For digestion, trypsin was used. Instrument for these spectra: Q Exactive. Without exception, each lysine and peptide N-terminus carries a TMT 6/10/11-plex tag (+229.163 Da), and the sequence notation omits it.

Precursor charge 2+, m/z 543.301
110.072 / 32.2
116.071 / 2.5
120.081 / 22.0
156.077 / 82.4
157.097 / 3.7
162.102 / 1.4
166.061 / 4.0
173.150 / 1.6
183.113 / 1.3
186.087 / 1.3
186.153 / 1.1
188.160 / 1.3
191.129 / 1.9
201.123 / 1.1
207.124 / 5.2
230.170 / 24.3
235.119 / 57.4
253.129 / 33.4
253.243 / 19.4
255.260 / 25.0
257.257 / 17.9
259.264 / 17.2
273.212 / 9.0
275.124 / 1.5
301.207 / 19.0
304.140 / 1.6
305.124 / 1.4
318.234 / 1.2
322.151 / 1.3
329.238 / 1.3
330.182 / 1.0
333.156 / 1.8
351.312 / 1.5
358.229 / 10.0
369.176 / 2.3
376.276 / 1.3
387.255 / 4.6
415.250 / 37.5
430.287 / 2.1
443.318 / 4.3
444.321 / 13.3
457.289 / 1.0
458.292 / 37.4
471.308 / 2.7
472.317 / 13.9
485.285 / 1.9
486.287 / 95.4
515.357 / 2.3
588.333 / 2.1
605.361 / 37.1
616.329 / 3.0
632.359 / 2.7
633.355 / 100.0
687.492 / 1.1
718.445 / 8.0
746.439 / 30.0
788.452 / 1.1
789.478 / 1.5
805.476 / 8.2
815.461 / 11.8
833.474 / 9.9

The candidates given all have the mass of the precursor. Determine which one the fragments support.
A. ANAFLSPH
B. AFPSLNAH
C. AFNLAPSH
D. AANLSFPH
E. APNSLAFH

Option A.

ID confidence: 0.99
Peak assignments:
mz,ion
156.077,y1
253.129,y2
301.207,b1
415.250,b2
486.287,b3
633.355,b4
746.439,b5
833.474,b6
235.119,y2-H2O
322.151,y3-H2O
616.329,b4-NH3
815.461,b6-H2O
273.212,a1
387.255,a2
458.292,a3
605.361,a4
718.445,a5
805.476,a6
183.113,internal LS-H2O
186.087,internal NA
201.123,internal LS
333.156,internal NAF
110.072,Imm-H
120.081,Imm-F
230.170,tag ion